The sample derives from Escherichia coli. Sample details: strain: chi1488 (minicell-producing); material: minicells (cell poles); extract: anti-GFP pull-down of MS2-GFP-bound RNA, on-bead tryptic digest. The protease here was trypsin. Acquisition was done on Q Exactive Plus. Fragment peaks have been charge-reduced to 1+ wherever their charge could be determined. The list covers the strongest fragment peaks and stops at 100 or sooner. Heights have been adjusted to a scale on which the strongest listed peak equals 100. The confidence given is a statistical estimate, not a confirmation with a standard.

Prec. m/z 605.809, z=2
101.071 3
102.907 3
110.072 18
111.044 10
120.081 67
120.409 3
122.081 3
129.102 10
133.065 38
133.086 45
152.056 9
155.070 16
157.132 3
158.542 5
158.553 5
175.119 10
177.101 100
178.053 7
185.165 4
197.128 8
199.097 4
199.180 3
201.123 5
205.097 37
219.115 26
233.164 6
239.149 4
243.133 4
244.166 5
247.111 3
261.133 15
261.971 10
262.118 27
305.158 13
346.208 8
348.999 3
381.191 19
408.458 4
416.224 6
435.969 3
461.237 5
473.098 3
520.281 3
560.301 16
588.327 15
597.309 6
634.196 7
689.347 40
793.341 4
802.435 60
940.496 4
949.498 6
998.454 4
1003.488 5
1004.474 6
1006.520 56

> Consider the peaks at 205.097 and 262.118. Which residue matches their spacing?
For a gap of 57.021, the match is glycine (G), with residue mass 57.021.

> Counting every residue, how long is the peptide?
The peptide has 11 residues.

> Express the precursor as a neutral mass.
Multiplying (m/z − 1.00728) by 2 gives a neutral mass of 1209.603 Da.

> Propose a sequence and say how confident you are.
GFGFLEVDAQK [very high]

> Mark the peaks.
y3 346.208, y4 461.237, y5 560.301, y6 689.347, y7 802.435, y8 949.498, y9 1006.520, b2 205.097, b3 262.118, y1-H2O 129.102, a2 177.101, internal-LE 243.133, Q immonium 101.071, F immonium 120.081